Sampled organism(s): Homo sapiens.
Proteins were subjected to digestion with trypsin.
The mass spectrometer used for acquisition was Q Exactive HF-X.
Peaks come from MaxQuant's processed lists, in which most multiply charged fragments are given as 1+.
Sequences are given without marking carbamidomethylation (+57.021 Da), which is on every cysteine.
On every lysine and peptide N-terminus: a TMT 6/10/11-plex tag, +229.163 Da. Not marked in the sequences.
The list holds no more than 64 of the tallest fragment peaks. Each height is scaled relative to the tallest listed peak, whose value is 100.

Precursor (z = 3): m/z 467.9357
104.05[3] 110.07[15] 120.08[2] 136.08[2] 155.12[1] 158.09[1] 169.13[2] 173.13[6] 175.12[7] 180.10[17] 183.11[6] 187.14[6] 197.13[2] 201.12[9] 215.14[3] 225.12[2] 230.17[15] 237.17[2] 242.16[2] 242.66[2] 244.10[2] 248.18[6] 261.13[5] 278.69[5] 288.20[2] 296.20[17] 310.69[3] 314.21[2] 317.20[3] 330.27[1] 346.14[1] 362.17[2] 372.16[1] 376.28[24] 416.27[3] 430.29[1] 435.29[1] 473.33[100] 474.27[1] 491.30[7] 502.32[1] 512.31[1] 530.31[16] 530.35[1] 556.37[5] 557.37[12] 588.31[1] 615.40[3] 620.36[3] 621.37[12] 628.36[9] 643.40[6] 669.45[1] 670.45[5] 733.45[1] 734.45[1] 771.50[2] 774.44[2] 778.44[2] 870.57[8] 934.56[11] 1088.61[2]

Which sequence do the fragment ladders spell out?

The 3+ precursor ion, m/z 467.9357, has neutral mass 1400.785 Da.

y series, read from the C-terminus, starting from water plus a proton (19.018):
y1 376.28: +357.26 = K(+229.16)
y2 491.30: +115.02 = D
y3 628.36: +137.06 = H
MH+ - last y ion: 773.43 = an unassigned stretch

Reading the b ions from the N-terminus, with a proton (1.007) as the start:
b1 317.20: +316.19 = S with the terminal +229.16
b2 416.27: +99.07 = V
b3 530.31: +114.04 = N
b4 643.40: +113.09 = L/I
b5 774.44: +131.04 = M
Difference between MH+ less water and the last b ion: 609.34 = an unassigned stretch

The peptide matched here is SVNIMHDK; its mass is calculated as 1400.785 Da. These steps cannot tell L from I.

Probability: 0.99
Assigned peaks:
* 104.05 = imm. M
* 110.07 = imm. H
* 230.17 = intact tag
* 317.20 = b1+
* 376.28 = y1+
* 416.27 = b2+
* 491.30 = y2+
* 502.32 = a3+
* 530.31 = b3+
* 615.40 = a4+
* 628.36 = y3+
* 643.40 = b4+
* 774.44 = b5+